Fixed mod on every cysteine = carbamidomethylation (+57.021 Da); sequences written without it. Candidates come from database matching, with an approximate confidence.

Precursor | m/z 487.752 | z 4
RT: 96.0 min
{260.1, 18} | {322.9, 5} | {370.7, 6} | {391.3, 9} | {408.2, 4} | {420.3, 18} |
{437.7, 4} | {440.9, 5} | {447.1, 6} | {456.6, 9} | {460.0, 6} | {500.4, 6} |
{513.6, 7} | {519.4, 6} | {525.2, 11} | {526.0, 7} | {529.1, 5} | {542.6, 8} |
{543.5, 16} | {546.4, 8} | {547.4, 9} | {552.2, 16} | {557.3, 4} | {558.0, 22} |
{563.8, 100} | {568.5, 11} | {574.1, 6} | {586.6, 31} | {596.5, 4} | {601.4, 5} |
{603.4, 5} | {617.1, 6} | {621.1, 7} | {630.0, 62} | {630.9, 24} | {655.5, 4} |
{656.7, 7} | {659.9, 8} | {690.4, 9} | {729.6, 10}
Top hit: KVLDSFSN[+0.9840]GMKHLDDLK
Match probability: 90%
Monoisotopic mass: 1946.9772 Da
Share of listed intensity explained: 54%
Backbone bonds with an ion: 8 of 16
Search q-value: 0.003
Source protein: Hemoglobin subunit beta (HBB, P02070)
Species: Bos taurus
Residues whose order the peaks leave open: K1-D4, M10-H12, L13-D15, L16-K17
Annotation: y2 260.1, y5 603.4, y8 2+ 500.4, y9 2+ 529.1, y10 2+ 586.6, y11 2+ 630.0, y11 3+ 420.3, b4 456.6, b5 543.5, b6 690.4, b15 3+ 563.8

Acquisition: The sample derives from Bos taurus. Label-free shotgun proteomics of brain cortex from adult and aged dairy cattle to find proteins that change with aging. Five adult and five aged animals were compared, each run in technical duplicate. Recorded for this sample: material: brain cortex; health: healthy; treatment: aged (16-24 years). Protease for the digest: trypsin. The peptide ions were fragmented by CID; the mass spectrometer was LTQ Orbitrap. Expect fragment mass errors of up to 0.5 m/z.